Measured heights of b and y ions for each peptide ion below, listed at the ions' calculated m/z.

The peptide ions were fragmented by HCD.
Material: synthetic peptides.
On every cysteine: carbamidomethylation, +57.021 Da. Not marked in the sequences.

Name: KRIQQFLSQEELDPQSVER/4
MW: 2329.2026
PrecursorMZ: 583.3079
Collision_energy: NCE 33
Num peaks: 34
175.119 440 y1
176.120 30 b4(3+)
285.203 30 b2
304.162 90 y2
358.190 899 y6(2+)
398.287 20 b3
401.240 60 b6(2+)
403.230 120 y3
415.704 60 y7(2+)
420.235 20 b10(3+)
457.782 110 b7(2+)
463.249 10 b11(3+)
472.246 30 y8(2+)
490.262 649 y4
501.298 120 b8(2+)
539.286 20 b13(3+)
565.327 230 b9(2+)
601.288 170 y10(2+)
614.323 20 b15(3+)
618.321 280 y5
629.849 410 b10(2+)
643.334 10 b16(3+)
654.405 80 b5
676.357 20 b17(3+)
694.370 400 b11(2+)
715.373 999 y6
750.912 50 b12(2+)
801.473 80 b6
808.426 180 b13(2+)
830.400 150 y7
914.557 140 b7
943.484 30 y8
1001.589 30 b8
1129.648 30 b9

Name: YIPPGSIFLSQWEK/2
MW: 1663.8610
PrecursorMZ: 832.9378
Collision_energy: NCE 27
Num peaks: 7
147.113 10 y1
277.155 20 b2
646.338 40 y11(2+)
694.864 999 y12(2+)
1291.668 30 y11
1388.721 50 y12
1389.720 20 b12

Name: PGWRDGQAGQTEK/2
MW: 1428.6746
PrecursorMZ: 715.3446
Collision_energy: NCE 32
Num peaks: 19
147.113 799 y1
276.155 599 y2
377.203 999 y3
497.262 200 b4
527.247 599 b10(2+)
562.283 400 y5
577.771 400 b11(2+)
612.289 599 b5
638.307 400 y11(2+)
642.292 599 b12(2+)
666.818 400 y12(2+)
797.369 599 b7
818.400 599 y8
868.406 599 b8
925.427 400 b9
933.427 200 y9
1053.486 999 b10
1154.534 400 b11
1283.576 599 b12

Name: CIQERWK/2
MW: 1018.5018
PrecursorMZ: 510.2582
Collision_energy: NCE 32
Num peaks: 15
147.113 50 y1
274.122 170 b2
333.192 30 y2
344.166 20 b5(2+)
373.701 40 y5(2+)
402.181 50 b3
430.243 80 y6(2+)
437.205 20 b6(2+)
489.293 120 y3
531.223 10 b4
618.336 260 y4
687.324 90 b5
746.394 999 y5
859.478 90 y6
873.404 50 b6

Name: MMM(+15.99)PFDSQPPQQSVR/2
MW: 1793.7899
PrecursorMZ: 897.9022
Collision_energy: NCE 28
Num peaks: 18
175.119 60 y1
263.088 80 b2
274.187 20 y2
361.219 50 y3
410.124 270 b3
489.278 30 y4
654.245 20 b5
693.344 150 y12(2+)
714.389 80 y6
766.862 130 y13(2+)
769.272 40 b6
811.442 999 y7
939.501 70 y8
984.362 100 b8
1026.533 170 y9
1141.560 130 y10
1288.628 10 y11
1385.681 460 y12